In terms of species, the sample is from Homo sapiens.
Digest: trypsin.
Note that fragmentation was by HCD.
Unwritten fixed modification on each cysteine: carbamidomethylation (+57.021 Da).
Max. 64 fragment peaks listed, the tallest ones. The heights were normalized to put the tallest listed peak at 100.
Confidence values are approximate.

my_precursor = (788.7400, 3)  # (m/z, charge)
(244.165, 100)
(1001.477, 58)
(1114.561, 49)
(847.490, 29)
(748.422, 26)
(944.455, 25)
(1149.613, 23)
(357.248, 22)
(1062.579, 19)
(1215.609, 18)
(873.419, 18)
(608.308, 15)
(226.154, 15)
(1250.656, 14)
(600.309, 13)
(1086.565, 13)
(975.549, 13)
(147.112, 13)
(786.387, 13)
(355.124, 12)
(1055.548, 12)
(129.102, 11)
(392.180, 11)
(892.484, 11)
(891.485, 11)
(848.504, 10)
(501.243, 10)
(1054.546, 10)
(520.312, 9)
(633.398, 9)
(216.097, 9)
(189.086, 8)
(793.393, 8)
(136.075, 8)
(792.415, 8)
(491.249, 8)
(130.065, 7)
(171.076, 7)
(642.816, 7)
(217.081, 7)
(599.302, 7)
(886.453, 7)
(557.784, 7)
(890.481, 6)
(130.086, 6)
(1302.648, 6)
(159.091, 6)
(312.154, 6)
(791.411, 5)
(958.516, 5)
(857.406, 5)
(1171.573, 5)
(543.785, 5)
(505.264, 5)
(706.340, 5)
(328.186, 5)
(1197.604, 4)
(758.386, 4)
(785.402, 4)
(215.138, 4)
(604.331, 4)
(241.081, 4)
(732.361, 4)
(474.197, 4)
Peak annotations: 147.112 [y1 +K], 244.165 [y2 +P], 357.248 [y3 +I], 520.312 [y4 +Y], 633.398 [y5 +L], 748.422 [y6 +D], 847.490 [y7 +V], 975.549 [y8 +Q], 1062.579 [y9 +S], 1149.613 [y10 +S], 1250.656 [y11 +T], 217.081 [b2 +DT], 600.309 [b5 +INR], 786.387 [b6 +W], 873.419 [b7 +S], 944.455 [b8 +A], 1001.477 [b9 +G], 501.243 [b9²⁺], 1114.561 [b10 +L], 557.784 [b10²⁺], 1215.609 [b11 +T], 608.308 [b11²⁺], 1302.648 [b12 +S], 129.102 [y1-H2O], 130.086 [y1-NH3], 226.154 [y2-H2O], 958.516 [y8-NH3], 312.154 [b3-H2O], 1197.604 [b11-H2O], 599.302 [b11-H2O²⁺], 642.816 [b12-H2O²⁺], 857.406 [b16-H2O²⁺], 189.086 [a2], 1086.565 [a10], 215.138 [internal-TI], 216.097 [internal-SQ], 328.186 [internal-VDL], 392.180 [internal-DLY], 491.249 [internal-VDLY], 505.264 [internal-DLYI], 136.075 [imm. Y], 159.091 [imm. W]
First choice: DTINRWSAGLTSSQVDLYIPK (0.99)
Formula: C105H166N28O34
Mass error: -5.9 ppm
Share of listed intensity explained: 81%
Bonds covered: 17 of 20
Protein match: Corticosteroid-binding globulin (SERPINA6, P08185)
Organism: Homo sapiens
Order not shown by the fragments: D1-T2, I3-R5